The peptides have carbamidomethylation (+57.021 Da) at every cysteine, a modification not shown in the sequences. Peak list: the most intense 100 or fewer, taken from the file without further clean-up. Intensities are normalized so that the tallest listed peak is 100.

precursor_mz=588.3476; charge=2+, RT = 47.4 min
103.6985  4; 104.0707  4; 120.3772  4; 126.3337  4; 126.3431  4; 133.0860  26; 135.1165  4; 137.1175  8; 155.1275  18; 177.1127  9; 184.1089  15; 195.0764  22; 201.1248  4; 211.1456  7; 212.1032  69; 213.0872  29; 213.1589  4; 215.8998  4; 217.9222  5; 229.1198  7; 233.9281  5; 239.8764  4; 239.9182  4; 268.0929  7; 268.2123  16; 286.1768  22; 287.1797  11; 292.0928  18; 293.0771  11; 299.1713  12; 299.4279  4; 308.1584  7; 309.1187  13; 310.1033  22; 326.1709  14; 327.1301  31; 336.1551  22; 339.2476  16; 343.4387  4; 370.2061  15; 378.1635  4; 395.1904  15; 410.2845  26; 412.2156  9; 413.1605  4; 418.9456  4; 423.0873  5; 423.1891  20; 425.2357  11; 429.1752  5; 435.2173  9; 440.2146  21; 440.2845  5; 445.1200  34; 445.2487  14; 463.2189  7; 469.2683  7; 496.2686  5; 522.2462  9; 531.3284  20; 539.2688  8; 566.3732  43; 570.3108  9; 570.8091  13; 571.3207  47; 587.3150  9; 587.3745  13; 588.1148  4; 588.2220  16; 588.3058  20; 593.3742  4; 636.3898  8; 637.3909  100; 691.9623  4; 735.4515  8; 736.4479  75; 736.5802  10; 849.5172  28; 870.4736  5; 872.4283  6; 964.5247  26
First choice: NPDIVAGVAALK[Label:13C(6)15N(2)]
Reliability: secure, 99%
Runners-up: none
Formula: C46[13C]6H90N12[15N]2O16
Theoretical neutral mass: 1174.6801 Da
Intensity explained: 37%
Bonds covered: 9 of 11
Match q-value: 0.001
Annotated peaks: 155.1275 (y1), 268.2123 (y2), 339.2476 (y3), 410.2845 (y4), 566.3732 (y6), 531.3284 (y11^2+), 212.1032 (b2), 327.1301 (b3), 440.2146 (b4), 137.1175 (y1-18), 195.0764 (b2-17), 309.1187 (b3-18), 310.1033 (b3-17), 423.1891 (b4-17), 184.1089 (a2), 412.2156 (a4), 201.1248 (internal DI-28), 213.0872 (internal PD), 213.1589 (internal IV), 229.1198 (internal DI), 299.1713 (internal AGVA), 326.1709 (internal PDI), 425.2357 (internal PDIV)

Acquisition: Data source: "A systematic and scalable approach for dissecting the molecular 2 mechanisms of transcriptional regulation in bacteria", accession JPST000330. The sample comes from Escherichia coli. Digestion protease: trypsin. Fragment spectra were generated by HCD and measured on LTQ Orbitrap Elite.